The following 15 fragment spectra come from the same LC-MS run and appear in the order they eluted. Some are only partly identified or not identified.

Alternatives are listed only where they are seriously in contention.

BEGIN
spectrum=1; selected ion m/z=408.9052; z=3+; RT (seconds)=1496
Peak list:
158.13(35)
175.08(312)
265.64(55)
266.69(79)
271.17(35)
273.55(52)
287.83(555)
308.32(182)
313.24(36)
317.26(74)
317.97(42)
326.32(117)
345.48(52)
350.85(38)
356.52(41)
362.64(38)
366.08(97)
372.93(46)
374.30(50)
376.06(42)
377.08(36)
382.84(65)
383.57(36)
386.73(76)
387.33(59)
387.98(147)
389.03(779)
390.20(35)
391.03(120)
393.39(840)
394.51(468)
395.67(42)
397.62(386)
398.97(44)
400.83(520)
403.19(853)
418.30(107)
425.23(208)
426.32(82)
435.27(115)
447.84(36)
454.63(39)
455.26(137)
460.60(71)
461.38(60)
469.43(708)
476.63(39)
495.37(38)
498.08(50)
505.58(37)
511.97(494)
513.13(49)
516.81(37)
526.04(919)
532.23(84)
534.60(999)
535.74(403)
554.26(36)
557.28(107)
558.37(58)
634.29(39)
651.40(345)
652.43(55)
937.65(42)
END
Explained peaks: 175.08 y1 +R; 425.23 y3 +HI; 554.26 y4 +E; 651.40 y5 +P; 326.32 y5²⁺; 418.30 b2 +[+229.1629]-ST; 287.83 b3²⁺ +R; 400.83 b5²⁺ +PE; 937.65 b6 +H; 469.43 b6²⁺; 526.04 b7²⁺ +I; 271.17 y2-NH3; 557.28 b3-NH3; 403.19 precursor-H2O³⁺; 426.32 y3+i; 652.43 y5+i
Peptide matches: {"[+229.1629]-STRPEHIR": "good, 95%"}
Modified residues: a TMT 6/10/11-plex tag on the N-terminus
Elemental formula: C49[13C]4H90N17[15N]O15
Precursor mass error: +0.0 ppm
Precursor neutral mass: 1223.694 Da

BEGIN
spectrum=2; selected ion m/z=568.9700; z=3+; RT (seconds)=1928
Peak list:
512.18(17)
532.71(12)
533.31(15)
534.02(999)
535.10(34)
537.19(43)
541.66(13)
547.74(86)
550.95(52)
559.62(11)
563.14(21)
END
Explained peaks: no ion series assigned
Peptide matches: none found
Precursor neutral mass: 1703.888 Da

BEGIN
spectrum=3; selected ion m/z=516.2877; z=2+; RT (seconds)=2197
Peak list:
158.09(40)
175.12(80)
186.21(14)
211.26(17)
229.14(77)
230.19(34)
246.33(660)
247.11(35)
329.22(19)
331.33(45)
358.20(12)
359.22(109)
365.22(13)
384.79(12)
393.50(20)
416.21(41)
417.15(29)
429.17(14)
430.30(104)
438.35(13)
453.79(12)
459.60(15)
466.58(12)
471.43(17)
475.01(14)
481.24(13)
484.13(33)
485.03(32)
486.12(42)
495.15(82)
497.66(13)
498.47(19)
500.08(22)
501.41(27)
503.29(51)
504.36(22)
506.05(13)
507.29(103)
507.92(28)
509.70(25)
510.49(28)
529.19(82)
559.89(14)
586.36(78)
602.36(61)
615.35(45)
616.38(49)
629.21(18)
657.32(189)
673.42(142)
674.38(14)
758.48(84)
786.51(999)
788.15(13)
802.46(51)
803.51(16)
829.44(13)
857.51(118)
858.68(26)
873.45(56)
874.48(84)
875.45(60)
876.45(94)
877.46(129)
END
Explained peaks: 175.12 y1 +R; 246.33 y2 +A; 503.29 y5 +GAE; 602.36 y6 +V; 673.42 y7 +A; 359.22 b1 +[+229.1629]-E; 430.30 b2 +A; 529.19 b3 +V; 586.36 b4 +G; 657.32 b5 +A; 786.51 b6 +E; 857.51 b7 +A; 158.09 y1-NH3; 229.14 y2-NH3; 331.33 a1; 501.41 a3; 758.48 a6; 507.29 precursor-H2O²⁺; 504.36 y5+i; 674.38 y7+i; 858.68 b7+i
Peptide matches: {"[+229.1629]-EAVGAEAR": "firm, 98%"}
Modified residues: a TMT 6/10/11-plex tag on the N-terminus
Elemental formula: C40[13C]4H75N12[15N]O15
Precursor mass error: -0.2 ppm
Precursor neutral mass: 1030.561 Da

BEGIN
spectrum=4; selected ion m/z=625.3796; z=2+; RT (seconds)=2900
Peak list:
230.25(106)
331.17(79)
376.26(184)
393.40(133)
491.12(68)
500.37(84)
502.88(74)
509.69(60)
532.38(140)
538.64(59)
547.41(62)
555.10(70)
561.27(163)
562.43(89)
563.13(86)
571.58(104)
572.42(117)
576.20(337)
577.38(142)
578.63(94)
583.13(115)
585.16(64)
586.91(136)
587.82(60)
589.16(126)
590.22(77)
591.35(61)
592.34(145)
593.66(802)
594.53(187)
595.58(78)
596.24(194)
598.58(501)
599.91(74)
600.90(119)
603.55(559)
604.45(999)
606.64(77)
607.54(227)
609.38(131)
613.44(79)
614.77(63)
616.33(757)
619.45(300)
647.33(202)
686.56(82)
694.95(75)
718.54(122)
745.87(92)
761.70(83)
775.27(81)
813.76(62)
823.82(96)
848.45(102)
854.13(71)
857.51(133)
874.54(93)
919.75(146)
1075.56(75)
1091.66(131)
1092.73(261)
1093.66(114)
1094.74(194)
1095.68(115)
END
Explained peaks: 376.26 y1 +K[+229.1629]; 532.38 y3 +GV; 603.55 y4 +A; 761.70 y6 +SA; 848.45 y7 +S; 919.75 y8 +A; 331.17 b1 +[+229.1629]-T; 576.20 b4 +ASS; 647.33 b5 +A; 718.54 b6 +A; 775.27 b7 +G; 874.54 b8 +V; 616.33 precursor-H2O²⁺; 577.38 b4+i
Peptide matches: {"[+229.1629]-TASSAAGVK[+229.1629]": "good, 95%"}
Modified residues: a TMT 6/10/11-plex tag on the N-terminus and a TMT 6/10/11-plex tag on K9
Elemental formula: C48[13C]8H98N12[15N]2O17
Precursor mass error: +0.2 ppm
Precursor neutral mass: 1248.745 Da

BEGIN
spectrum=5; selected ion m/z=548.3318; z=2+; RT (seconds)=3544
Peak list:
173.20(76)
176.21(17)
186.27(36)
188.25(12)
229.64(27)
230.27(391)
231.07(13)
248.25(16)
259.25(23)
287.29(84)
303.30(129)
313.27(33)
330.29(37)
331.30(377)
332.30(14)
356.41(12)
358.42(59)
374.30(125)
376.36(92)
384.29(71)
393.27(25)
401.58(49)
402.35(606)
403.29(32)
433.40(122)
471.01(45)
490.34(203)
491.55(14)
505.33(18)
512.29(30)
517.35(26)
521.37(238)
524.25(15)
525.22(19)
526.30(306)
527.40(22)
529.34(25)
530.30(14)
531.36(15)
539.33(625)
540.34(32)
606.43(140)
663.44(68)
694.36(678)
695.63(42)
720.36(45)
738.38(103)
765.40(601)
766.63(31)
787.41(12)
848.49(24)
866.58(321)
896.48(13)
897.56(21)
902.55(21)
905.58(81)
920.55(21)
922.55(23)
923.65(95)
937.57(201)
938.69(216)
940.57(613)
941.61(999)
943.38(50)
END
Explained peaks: 376.36 y1 +K[+229.1629]; 433.40 y2 +G; 490.34 y3 +G; 694.36 y5 +FG; 765.40 y6 +A; 331.30 b1 +[+229.1629]-T; 402.35 b2 +A; 606.43 b4 +FG; 663.44 b5 +G; 720.36 b6 +G; 358.42 y1-H2O; 384.29 b2-H2O; 531.36 b3-H2O; 303.30 a1; 374.30 a2; 521.37 a3; 539.33 precursor-H2O²⁺; 403.29 b2+i
Peptide matches: {"[+229.1629]-TAFGGGK[+229.1629]": "fair, 75%"}
Precursor neutral mass: 1094.649 Da

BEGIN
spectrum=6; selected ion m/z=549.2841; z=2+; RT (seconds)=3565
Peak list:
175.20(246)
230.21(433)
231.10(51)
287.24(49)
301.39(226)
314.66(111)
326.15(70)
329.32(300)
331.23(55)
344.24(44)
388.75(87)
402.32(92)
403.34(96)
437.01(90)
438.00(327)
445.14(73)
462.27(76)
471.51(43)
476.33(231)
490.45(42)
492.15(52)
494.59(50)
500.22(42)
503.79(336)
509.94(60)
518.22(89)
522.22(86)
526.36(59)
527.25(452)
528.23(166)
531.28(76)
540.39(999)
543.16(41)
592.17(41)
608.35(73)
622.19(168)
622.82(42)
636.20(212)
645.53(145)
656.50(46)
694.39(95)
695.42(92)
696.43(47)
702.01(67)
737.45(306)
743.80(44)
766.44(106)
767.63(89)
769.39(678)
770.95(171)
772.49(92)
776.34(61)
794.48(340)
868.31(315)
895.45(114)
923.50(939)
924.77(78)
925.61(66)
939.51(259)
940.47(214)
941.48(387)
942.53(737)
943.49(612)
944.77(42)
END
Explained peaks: 175.20 y1 +R; 462.27 y4 +TGE; 622.19 y5 +C[+57.0215]; 769.39 y6 +F; 329.32 b1 +[+229.1629]-V; 476.33 b2 +F; 737.45 b4 +C[+57.0215]T; 794.48 b5 +G; 923.50 b6 +E; 287.24 y2-NH3; 344.24 y3-NH3; 301.39 a1; 608.35 a3; 766.44 a5; 540.39 precursor-H2O²⁺
Peptide matches: {"[+229.1629]-VFC[+57.0215]TGER": "good, 90%"}
Modified residues: a TMT 6/10/11-plex tag on the N-terminus and carbamidomethylation on C3
Elemental formula: C44[13C]4H77N12[15N]O14S
Precursor mass error: -0.2 ppm
Precursor neutral mass: 1096.554 Da

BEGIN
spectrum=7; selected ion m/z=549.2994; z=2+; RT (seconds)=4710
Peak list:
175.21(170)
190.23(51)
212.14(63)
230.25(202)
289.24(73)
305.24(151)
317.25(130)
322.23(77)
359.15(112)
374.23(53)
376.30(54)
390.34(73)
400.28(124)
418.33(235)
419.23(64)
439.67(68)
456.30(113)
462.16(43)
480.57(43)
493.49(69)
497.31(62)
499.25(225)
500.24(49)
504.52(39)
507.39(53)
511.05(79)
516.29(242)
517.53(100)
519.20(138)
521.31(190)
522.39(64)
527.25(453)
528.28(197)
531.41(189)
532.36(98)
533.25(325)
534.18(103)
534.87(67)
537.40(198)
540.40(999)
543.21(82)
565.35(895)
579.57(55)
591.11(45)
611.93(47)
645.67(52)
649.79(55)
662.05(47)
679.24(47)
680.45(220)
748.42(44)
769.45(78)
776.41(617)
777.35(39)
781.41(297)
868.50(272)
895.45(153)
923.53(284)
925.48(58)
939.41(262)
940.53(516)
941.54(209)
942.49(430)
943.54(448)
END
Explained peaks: 175.21 y1 +R; 322.23 y2 +F; 533.25 y4 +PN; 680.45 y5 +F; 781.41 y6 +T; 317.25 b1 +[+229.1629]-S; 418.33 b2 +T; 565.35 b3 +F; 776.41 b5 +PN; 923.53 b6 +F; 305.24 y2-NH3; 516.29 y4-NH3; 400.28 b2-H2O; 289.24 a1; 390.34 a2; 537.40 a3; 748.42 a5; 540.40 precursor-H2O²⁺; 534.18 y4+i; 777.35 b5+i
Peptide matches: {"[+229.1629]-STFPNFR": "good, 90%"}
Modified residues: a TMT 6/10/11-plex tag on the N-terminus
Elemental formula: C48[13C]4H77N12[15N]O13
Precursor mass error: -2.4 ppm
Precursor neutral mass: 1096.584 Da

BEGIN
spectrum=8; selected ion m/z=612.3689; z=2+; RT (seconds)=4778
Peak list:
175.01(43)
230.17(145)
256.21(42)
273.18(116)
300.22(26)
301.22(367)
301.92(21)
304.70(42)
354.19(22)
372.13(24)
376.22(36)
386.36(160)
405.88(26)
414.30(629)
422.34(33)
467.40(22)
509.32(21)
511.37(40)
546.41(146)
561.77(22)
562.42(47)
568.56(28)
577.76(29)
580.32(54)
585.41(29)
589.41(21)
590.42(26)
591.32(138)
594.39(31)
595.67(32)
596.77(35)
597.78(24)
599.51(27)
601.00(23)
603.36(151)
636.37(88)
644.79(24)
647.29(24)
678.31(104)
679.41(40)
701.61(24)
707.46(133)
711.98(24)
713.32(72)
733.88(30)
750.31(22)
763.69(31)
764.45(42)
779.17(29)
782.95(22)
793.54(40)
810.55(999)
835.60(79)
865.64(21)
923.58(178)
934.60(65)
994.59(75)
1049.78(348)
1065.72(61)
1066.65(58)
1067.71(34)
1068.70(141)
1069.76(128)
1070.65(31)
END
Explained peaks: 175.01 y1 +R; 713.32 y6; 810.55 y7 +P; 923.58 y8 +L; 301.22 b1 +[+229.1629]-A; 414.30 b2 +L; 511.37 b3 +P; 707.46 b5 +PV; 835.60 b6 +Q; 934.60 b7 +V; 1049.78 b8 +D; 372.13 y3-NH3; 590.42 b4-H2O; 273.18 a1; 386.36 a2; 603.36 precursor-H2O²⁺
Peptide matches: {"[+229.1629]-ALPPVQVDR": "good, 95%"}
Modified residues: a TMT 6/10/11-plex tag on the N-terminus
Elemental formula: C52[13C]4H95N14[15N]O15
Precursor mass error: -0.3 ppm
Precursor neutral mass: 1222.723 Da

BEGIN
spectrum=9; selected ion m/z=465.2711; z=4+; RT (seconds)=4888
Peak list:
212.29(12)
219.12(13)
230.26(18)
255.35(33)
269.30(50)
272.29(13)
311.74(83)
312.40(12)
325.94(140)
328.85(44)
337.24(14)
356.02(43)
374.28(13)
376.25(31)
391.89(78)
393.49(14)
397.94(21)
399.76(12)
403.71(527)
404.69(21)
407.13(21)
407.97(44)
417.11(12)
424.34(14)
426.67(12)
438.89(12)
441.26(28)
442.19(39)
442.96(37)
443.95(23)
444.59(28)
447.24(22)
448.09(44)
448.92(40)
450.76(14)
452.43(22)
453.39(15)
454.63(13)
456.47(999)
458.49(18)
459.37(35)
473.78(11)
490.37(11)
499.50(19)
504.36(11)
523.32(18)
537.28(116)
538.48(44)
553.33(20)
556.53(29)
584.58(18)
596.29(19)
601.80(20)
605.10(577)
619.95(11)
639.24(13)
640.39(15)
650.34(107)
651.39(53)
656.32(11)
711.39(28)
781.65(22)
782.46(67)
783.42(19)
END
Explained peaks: 605.10 y11²⁺; 403.71 y11³⁺; 537.28 b3 +[+229.1629]-HGL; 650.34 b4 +I; 325.94 b4²⁺; 538.48 b3+i; 651.39 b4+i
Peptide matches: {"[+229.1629]-HGLIPNLLDGGNRPR": "good, 90%"}
Modified residues: a TMT 6/10/11-plex tag on the N-terminus
Elemental formula: C78[13C]4H137N26[15N]O22
Precursor mass error: +0.9 ppm
Precursor neutral mass: 1857.055 Da

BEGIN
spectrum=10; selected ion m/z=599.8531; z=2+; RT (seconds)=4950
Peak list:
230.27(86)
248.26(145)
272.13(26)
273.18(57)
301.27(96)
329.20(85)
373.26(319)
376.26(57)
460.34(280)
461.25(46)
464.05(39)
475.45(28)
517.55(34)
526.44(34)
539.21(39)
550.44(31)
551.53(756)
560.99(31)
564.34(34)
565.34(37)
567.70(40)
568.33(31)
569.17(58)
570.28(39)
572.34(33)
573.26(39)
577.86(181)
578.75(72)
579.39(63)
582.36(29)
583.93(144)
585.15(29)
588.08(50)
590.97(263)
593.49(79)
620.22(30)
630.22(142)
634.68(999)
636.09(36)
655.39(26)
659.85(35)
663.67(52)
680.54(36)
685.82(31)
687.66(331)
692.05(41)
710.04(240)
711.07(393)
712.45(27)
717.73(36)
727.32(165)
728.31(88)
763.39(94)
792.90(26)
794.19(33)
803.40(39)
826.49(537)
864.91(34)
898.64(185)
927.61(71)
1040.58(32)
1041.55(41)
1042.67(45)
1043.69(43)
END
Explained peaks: no ion series assigned
Peptide matches: unknown
Precursor neutral mass: 1197.692 Da

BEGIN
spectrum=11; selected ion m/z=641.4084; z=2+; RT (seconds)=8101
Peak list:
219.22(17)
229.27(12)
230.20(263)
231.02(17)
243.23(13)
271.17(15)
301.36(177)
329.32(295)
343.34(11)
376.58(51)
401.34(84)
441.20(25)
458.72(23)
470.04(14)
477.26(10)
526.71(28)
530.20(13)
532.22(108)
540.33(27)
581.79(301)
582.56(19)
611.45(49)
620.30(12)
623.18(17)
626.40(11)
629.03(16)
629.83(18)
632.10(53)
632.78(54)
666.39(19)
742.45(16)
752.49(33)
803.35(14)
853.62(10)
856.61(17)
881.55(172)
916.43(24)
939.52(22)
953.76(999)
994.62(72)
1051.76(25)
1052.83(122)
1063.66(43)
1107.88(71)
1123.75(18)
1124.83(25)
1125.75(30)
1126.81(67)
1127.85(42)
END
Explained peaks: 401.34 y3 +ILR; 953.76 y8; 329.32 b1 +[+229.1629]-V; 540.33 b3 +PN; 752.49 b5 +VL; 881.55 b6 +E; 994.62 b7 +I; 1107.88 b8 +L; 301.36 a1; 611.45 a4
Peptide matches: {"[+229.1629]-VPNVLEILR": "firm, 98%"}
Modified residues: a TMT 6/10/11-plex tag on the N-terminus
Elemental formula: C56[13C]4H105N14[15N]O15
Precursor mass error: +0.3 ppm
Precursor neutral mass: 1280.802 Da

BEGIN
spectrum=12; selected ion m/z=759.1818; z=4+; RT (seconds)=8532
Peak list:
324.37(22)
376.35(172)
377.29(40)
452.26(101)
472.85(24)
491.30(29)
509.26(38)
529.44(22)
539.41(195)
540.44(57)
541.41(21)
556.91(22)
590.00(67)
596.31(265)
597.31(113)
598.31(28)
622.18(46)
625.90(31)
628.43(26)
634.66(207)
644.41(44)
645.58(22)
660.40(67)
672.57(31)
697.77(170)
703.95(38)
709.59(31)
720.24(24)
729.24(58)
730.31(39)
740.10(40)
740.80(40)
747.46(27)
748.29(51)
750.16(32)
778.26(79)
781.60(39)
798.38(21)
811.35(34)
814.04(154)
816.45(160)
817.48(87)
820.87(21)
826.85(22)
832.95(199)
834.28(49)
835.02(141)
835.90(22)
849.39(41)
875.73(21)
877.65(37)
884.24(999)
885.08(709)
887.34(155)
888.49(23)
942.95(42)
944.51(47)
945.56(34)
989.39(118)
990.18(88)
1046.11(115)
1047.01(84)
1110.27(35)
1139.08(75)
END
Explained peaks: 376.35 y1 +K[+229.1629]; 539.41 y2 +Y; 596.31 y3 +G; 816.45 y5 +GY; 944.51 y6 +Q; 989.39 b16²⁺; 634.66 b9²⁺ or y9²⁺; 884.24 y14²⁺ or b14²⁺; 377.29 y1+i; 540.44 y2+i; 597.31 y3+i; 817.48 y5+i; 945.56 y6+i
Peptide matches: {"[+229.1629]-NIIVETRPDTADLVPLLQGYGYK[+229.1629]": "firm, 98%"}
Modified residues: a TMT 6/10/11-plex tag on the N-terminus and a TMT 6/10/11-plex tag on K23
Elemental formula: C133[13C]8H227N31[15N]2O40
Precursor mass error: +0.9 ppm
Precursor neutral mass: 3032.698 Da

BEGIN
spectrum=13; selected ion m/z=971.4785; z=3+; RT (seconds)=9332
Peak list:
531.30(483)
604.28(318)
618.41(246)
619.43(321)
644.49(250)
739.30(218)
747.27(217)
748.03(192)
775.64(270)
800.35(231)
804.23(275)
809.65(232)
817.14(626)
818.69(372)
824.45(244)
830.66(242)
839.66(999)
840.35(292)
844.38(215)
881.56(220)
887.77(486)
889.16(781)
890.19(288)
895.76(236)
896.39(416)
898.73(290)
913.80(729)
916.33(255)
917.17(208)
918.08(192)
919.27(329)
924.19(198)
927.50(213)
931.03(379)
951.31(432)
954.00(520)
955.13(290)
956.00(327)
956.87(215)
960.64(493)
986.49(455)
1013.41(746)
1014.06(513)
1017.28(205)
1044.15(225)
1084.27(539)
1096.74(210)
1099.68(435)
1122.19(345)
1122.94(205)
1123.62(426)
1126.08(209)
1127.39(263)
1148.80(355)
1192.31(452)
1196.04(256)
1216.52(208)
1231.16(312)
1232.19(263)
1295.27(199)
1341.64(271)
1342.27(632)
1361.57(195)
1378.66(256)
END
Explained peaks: 531.30 y4; 817.14 y7 +AQS; 604.28 b3 +[+229.1629]-LC[+57.0215]T; 804.23 b13²⁺; 839.66 b14²⁺ +A; 895.76 b15²⁺ +I; 1013.41 b17²⁺ +YA; 1084.27 b19²⁺ +AA; 800.35 y7-NH3; 618.41 y5 or y11²⁺
Peptide matches: {"[+229.1629]-LC[+57.0215]TPAAAANDYNDAIYAAAQSWIGR": "good, 90%"}
Modified residues: a TMT 6/10/11-plex tag on the N-terminus and carbamidomethylation on C2
Elemental formula: C125[13C]4H195N34[15N]O40S
Precursor mass error: +0.4 ppm
Precursor neutral mass: 2911.414 Da

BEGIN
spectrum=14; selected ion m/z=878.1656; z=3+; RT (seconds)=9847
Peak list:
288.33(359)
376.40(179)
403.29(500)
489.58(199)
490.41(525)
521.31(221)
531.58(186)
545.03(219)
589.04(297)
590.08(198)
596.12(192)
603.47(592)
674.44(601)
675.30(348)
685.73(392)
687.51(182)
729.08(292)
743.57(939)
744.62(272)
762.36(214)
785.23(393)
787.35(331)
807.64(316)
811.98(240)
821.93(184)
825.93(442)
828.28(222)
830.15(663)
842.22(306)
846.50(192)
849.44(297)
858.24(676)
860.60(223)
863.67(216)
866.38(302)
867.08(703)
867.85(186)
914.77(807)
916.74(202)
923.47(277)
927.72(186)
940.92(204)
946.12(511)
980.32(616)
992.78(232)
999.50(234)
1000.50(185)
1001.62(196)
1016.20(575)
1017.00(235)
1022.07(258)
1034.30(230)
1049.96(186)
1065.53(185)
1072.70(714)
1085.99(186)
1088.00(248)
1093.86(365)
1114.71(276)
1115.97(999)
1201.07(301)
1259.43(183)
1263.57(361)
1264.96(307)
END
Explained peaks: 288.33 y2 +LR; 403.29 y3 +D; 490.41 y4 +S; 603.47 y5 +I; 674.44 y6 +A; 787.35 y7 +L; 1001.62 y9 +TL; 1114.71 y10 +L; 685.73 y13²⁺ +PAS; 729.08 y14²⁺ +S; 531.58 b3 +[+229.1629]-IST; 743.57 b5 +PD; 1263.57 b11; 867.08 b16²⁺; 923.47 b17²⁺ +L; 980.32 b18²⁺ +L; 1115.97 b21²⁺ +AIS; 807.64 b15-H2O²⁺; 858.24 b16-H2O²⁺; 914.77 b17-H2O²⁺; 675.30 y6+i; 744.62 b5+i
Peptide matches: {"[+229.1629]-ISTPDPPPAASPASLTLLAISDLR": "firm, 99%"}
Modified residues: a TMT 6/10/11-plex tag on the N-terminus
Elemental formula: C115[13C]4H199N28[15N]O37
Precursor mass error: +2.4 ppm
Precursor neutral mass: 2631.475 Da

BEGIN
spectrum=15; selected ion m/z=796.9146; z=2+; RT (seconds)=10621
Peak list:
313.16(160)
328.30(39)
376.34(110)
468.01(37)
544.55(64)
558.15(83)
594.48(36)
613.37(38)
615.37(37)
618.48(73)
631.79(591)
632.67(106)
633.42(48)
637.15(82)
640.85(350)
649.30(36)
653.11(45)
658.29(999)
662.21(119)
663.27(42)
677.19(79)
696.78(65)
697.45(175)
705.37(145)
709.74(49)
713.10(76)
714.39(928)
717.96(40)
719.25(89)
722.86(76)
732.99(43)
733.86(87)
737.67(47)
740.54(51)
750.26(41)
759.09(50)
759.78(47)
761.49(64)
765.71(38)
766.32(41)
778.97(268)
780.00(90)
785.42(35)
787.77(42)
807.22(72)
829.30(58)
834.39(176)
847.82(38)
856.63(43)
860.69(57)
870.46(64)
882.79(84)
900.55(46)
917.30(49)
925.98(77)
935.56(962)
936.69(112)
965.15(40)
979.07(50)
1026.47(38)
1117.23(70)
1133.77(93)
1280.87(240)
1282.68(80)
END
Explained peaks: no ion series assigned
Peptide matches: no confident match
Precursor neutral mass: 1591.815 Da

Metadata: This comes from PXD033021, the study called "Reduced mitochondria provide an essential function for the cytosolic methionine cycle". organism=Paratrimastix pyriformis. Differential centrifugation fractions (9 pellets plus cytosol); SP3 trypsin digestion; TMT10plex labelling; pooled and high-pH reversed-phase fractionated into 8 fractions; nanoLC on 50 cm EASY-Spray column, Orbitrap Fusion SPS-MS3. Conditions of this sample: material: cells; tmt channels: differential centrifugation subcellular fractions (LOPIT). The sample was digested using trypsin. How were the spectra acquired? On Orbitrap Fusion, using CID. Low-resolution MS/MS; allow 0.5 m/z on fragment masses.